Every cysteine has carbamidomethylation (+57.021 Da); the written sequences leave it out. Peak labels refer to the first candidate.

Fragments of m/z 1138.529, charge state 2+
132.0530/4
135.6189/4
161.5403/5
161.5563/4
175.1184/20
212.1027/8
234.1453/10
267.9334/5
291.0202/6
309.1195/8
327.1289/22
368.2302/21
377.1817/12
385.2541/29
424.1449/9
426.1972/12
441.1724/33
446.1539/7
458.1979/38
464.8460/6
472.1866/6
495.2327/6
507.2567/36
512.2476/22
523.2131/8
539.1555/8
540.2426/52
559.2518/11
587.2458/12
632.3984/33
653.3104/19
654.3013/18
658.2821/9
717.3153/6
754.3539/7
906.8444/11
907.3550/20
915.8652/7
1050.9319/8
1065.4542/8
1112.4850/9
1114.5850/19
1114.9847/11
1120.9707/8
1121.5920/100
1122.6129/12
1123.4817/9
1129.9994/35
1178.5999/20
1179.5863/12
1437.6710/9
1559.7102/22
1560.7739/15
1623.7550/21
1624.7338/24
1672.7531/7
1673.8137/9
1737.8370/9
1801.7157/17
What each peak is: [(212.1027, "b2"), (234.1453, "y2"), (309.1195, "b3-H2O"), (327.1289, "b3"), (424.1449, "b4-NH3"), (426.1972, "internal-PDNV"), (441.1724, "b4"), (507.2567, "y4"), (512.2476, "a5"), (523.2131, "b5-NH3"), (540.2426, "b5"), (559.2518, "internal-PTNM(ox)V"), (1114.5850, "y10-CH4SO"), (1129.9994, "prec-NH3²⁺"), (1178.5999, "y10"), (1437.6710, "y13"), (1623.7550, "y15")]
Likeliest peptide: NPDNVIGEGSDPTNM(ox)VISWSK
Confidence in the match: probable, 90%
Elemental formula: C96H150N26O36S
Monoisotopic mass: 2275.0427 Da
Explained intensity: 36%
Organism: Trichoplusia ni
Neutral mass: 2275.043 Da
Stretches of unproven order: N1-P2, G7-E8, G9-D11, P12-I17, S18-W19, S20-K21

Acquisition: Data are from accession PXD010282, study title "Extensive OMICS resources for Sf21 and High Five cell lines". Organisms in this study: Spodoptera frugiperda and Trichoplusia ni. Recorded for this sample: strain: High Five; material: cells; extract: tryptic peptides, high pH reversed-phase prefractionated; method: MaxQuant Andromeda peak list, HCD FTMS. Proteolysis was carried out with trypsin. The software merged each recognised isotope cluster into one peak at charge 1.